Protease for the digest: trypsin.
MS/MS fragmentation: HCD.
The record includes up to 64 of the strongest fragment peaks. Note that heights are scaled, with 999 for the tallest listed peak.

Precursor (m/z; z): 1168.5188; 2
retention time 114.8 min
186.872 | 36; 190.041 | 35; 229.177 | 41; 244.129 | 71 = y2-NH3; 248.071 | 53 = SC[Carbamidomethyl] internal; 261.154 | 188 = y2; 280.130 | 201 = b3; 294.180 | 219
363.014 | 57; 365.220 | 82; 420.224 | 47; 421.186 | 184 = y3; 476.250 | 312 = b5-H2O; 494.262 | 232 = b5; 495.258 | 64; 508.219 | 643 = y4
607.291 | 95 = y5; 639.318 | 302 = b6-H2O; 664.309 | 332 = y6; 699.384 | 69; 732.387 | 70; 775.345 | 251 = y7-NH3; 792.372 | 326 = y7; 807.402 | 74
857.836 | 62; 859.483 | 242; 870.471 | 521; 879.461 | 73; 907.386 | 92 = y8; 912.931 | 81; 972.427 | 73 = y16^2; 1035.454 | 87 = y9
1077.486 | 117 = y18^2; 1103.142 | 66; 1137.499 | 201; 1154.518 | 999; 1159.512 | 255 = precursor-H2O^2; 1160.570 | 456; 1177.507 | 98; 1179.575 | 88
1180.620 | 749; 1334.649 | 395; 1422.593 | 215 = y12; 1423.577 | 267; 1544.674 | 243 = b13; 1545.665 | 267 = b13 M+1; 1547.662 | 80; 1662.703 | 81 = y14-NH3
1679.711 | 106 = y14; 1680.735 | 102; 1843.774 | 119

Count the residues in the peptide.
Its length is 20 residues.

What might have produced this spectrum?
[Gln->pyro-Glu]-QAPLTYEKEEEQDQGVSC[Carbamidomethyl]NK [99%]